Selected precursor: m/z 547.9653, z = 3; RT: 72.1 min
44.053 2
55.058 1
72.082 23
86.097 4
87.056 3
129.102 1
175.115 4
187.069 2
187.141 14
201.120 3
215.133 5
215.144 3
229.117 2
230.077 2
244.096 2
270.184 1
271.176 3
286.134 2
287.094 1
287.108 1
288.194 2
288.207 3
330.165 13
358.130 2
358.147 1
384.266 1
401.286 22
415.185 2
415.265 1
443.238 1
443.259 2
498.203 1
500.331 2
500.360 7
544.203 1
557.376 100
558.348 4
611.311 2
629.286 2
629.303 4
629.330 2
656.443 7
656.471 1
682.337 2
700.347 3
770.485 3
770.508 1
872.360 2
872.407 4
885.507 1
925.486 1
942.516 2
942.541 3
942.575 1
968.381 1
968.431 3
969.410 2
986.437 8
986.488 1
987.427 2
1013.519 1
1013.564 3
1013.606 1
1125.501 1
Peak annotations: 175.115 = y1+, 288.207 = y2+, 401.286 = y3+, 500.360 = y4+, 557.376 = y5+, 656.443 = y6+, 770.485 = y7+, 885.507 = y8+, 942.541 = y9+, 1013.564 = y10+, 215.144 = b2+, 330.165 = b3+, 443.259 = b4+, 629.303 = b6+, 700.347 = b7+, 872.407 = b9+, 986.437 = b10+, 271.176 = y2-NH3+, 384.266 = y3-NH3+, 925.486 = y9-NH3+, 611.311 = b6-H2O+, 682.337 = b7-H2O+, 968.431 = b10-H2O+, 969.410 = b10-NH3+, 1125.501 = b12-NH3+, 187.141 = a2+, 187.069 = int. GE, 201.120 = int. LD-CO, 229.117 = int. LD, 230.077 = int. DN, 244.096 = int. AGD, 270.184 = int. GVL, 286.134 = int. DLG, 287.094 = int. GDN, 358.130 = int. AGDN, 415.185 = int. DLGE, 72.082 = immonium V, 86.097 = immonium L/I, 87.056 = immonium N, 987.427 = b10+ 13C
Hits: {"TLDLGEAGDNVGVLLR": "99%"}
Elemental formula: C70H120N20O25
Mass error: +0.4 ppm
Matched intensity: 86%
Bond coverage: 13 of 15
Stretches of unproven order: T1-L2, G5-E6

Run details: Proteins were subjected to digestion with trypsin. Instrument: TripleTOF 5600.